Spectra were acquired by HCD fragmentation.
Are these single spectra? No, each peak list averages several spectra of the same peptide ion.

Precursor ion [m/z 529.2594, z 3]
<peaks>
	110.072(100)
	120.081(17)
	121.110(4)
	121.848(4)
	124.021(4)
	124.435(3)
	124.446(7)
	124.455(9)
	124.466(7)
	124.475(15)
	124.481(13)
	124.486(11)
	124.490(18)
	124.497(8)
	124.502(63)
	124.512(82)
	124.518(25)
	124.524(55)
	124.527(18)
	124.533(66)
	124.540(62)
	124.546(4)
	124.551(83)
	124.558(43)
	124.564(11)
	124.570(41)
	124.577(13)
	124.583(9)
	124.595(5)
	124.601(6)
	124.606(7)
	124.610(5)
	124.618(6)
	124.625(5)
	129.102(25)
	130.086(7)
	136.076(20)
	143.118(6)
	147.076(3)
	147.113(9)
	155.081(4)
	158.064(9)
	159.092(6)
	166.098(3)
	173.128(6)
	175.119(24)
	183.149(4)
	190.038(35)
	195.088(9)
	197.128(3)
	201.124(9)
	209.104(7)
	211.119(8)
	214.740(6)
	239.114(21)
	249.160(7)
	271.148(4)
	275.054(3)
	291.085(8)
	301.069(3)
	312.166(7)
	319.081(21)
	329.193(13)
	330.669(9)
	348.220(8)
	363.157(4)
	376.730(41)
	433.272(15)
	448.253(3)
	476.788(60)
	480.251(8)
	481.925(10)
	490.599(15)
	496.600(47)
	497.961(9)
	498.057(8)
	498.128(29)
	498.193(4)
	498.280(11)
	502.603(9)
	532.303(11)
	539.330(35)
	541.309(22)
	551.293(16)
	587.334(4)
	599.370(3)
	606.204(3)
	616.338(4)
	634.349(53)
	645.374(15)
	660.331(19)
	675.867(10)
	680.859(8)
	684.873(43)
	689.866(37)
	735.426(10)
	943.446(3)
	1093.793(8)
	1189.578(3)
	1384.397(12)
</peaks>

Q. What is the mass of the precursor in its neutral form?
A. 1584.756 Da, from (m/z − 1.00728) × 3.

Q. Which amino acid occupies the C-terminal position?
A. It is arginine (R).

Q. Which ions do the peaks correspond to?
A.
175.119,y1 +R
329.193,y3 +PG
539.330,y5 +PL
348.220,y6^2 +R
376.730,y7^2 +G
433.272,y8^2 +I
476.788,y9^2 +S
541.309,y10^2 +E
634.349,y11^2 +W
684.873,y12^2 +T
319.081,b2 +H[Phospho]T
312.166,y3-NH3
735.426,y7-NH3
532.303,y10-H2O^2
675.867,y12-H2O^2
301.069,b2-H2O
190.038,a1
291.085,a2
496.600,p-H3PO4^3
110.072,immonium H
159.092,immonium W

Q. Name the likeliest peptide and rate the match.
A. H[Phospho]TWESIGRPLPGR [secure]